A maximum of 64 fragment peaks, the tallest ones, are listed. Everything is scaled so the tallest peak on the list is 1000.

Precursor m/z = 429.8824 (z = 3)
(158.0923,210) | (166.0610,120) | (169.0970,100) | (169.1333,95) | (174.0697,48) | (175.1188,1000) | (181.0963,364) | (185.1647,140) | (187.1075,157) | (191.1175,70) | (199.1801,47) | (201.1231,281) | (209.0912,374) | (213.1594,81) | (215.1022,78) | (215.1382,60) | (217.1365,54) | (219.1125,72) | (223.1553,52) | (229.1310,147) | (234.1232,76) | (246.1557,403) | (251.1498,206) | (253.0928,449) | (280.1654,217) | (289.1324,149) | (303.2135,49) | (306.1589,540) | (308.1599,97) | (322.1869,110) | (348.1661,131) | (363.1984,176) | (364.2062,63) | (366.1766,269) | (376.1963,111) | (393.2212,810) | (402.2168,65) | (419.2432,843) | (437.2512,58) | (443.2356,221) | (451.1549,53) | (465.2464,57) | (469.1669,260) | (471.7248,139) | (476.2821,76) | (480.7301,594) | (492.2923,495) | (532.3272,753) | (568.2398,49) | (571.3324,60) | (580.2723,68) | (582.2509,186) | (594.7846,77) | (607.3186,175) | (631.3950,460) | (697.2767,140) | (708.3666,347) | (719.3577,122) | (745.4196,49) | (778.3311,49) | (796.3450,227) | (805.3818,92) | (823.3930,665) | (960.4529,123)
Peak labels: 158.0923 is y1-NH3 | 175.1188 is y1 | 187.1075 is a2 | 191.1175 is internal FA-CO | 215.1022 is b2 | 219.1125 is internal FA | 223.1553 is internal IH-CO | 229.1310 is y2-NH3 | 246.1557 is y2 | 251.1498 is internal IH | 253.0928 is internal HD | 366.1766 is internal DIH | 376.1963 is y3-NH3 | 393.2212 is y3 | 437.2512 is a4 | 465.2464 is b4 | 469.1669 is internal HDTD | 471.7248 is y8-H2O 2+ | 480.7301 is y8 2+ | 492.2923 is y4 | 580.2723 is b5 | 594.7846 is y10 2+ | 607.3186 is y5 | 708.3666 is y6 | 778.3311 is b7-H2O | 796.3450 is b7 | 805.3818 is y7-H2O | 823.3930 is y7 | 960.4529 is y8
Call: VDIHDTDVFAR (0.99)
Modifications: none
Mass error: -0.1 ppm
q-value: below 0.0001
Protein match: Cyclopropane-fatty-acyl-phospholipid synthase (cfa, Q5LS52)
Position in protein: 54-64
Taxon: Ruegeria pomeroyi
Order not shown by the fragments: none

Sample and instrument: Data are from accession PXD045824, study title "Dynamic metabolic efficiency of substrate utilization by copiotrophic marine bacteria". Species listed for the study: Alteromonas macleodii and Ruegeria pomeroyi DSS-3. Recorded for this sample: strain: DSS-3; material: cells; medium: glucose + acetate. Enzymatic digestion was performed using trypsin. Note that the instrument was Orbitrap Fusion.